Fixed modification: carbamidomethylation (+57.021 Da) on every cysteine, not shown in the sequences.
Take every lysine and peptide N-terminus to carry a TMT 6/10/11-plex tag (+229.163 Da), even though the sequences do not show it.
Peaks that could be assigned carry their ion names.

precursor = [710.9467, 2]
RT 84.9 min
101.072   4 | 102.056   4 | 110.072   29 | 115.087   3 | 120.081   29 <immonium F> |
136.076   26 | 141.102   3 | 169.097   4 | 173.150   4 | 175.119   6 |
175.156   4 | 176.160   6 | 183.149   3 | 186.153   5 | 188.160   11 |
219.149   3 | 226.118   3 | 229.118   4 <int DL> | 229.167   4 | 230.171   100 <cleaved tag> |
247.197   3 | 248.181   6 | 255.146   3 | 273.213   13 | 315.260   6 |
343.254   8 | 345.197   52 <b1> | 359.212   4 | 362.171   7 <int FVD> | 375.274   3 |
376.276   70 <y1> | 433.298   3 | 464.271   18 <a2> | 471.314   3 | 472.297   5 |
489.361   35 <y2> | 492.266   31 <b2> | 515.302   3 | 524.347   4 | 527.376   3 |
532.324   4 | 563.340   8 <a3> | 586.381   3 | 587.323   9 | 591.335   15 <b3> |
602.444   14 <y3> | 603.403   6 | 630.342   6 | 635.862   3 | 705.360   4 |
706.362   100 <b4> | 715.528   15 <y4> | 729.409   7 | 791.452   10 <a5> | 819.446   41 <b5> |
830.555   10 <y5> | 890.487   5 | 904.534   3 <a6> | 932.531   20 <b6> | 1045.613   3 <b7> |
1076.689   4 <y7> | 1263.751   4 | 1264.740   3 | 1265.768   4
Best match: DFVDLIIK, 99%
Precursor mass error: +3.2 ppm; Backbone bonds with an ion: 7 of 7; Protein match: Serine/threonine-protein phosphatase 6 regulatory subunit 3 (Ppp6r3, Q922D4); Taxon: Mus musculus; Neutral mass: 1419.879 Da

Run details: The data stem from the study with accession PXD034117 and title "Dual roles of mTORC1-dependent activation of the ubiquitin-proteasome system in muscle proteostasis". The sample was obtained from Mus musculus. Experimental condition: material: skeletal muscle. The proteins were cleaved with trypsin. Recorded on Q Exactive HF.